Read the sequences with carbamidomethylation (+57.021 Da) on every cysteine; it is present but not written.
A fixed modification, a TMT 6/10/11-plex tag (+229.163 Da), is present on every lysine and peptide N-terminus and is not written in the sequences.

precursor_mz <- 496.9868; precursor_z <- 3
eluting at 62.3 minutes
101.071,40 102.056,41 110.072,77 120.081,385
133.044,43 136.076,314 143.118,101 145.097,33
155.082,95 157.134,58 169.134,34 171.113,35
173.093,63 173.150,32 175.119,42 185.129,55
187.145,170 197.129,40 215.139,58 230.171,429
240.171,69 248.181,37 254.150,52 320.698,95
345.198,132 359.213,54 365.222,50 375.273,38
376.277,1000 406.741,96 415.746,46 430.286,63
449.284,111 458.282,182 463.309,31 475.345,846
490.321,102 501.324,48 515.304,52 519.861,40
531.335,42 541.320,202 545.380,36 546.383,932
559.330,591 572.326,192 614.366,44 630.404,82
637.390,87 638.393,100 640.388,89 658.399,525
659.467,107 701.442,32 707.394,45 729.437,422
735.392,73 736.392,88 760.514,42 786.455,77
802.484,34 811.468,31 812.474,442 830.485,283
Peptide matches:
#1 DLTVATIAVK (prob. 99%)
PTMs: only the fixed ones; Molecular formula: C62[13C]8H123N13[15N]2O19; Monoisotopic mass: 1487.9329 Da; Explained intensity: 73%; Bonds covered: 9 of 9; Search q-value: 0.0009; From protein: Bifunctional purine biosynthesis protein ATIC (ATIC, I3J5T1); Position in protein: 416-425; Taxon: Oreochromis niloticus; Precursor neutral mass: 1487.939 Da; Order not fixed by the main ion series: none
Peak annotations: 376.277 [y1 +K] | 475.345 [y2 +V] | 546.383 [y3 +A] | 659.467 [y4 +I] | 760.514 [y5 +T] | 345.198 [b1 +D] | 458.282 [b2 +L] | 559.330 [b3 +T] | 658.399 [b4 +V] | 729.437 [b5 +A] | 830.485 [b6 +T] | 541.320 [b3-H2O] | 640.388 [b4-H2O] | 812.474 [b6-H2O] | 430.286 [a2] | 531.335 [a3] | 630.404 [a4] | 701.442 [a5] | 802.484 [a6] | 143.118 [int(VA-CO)] | 145.097 [int(AT-CO)] | 155.082 [int(AT-H2O)] | 157.134 [int(IA-CO)] | 171.113 [int(VA)] | 173.093 [int(AT)] | 185.129 [int(IA)] | 187.145 [int(LT-CO)] | 197.129 [int(LT-H2O)] | 215.139 [int(LT)] | 230.171 [cleaved tag]

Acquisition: Organism of origin: Oreochromis niloticus niloticus. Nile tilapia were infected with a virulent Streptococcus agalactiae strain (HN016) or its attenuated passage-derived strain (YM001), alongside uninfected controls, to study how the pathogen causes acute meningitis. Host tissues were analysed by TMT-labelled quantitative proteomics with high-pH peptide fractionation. Digest: trypsin. These are HCD spectra acquired on Q Exactive.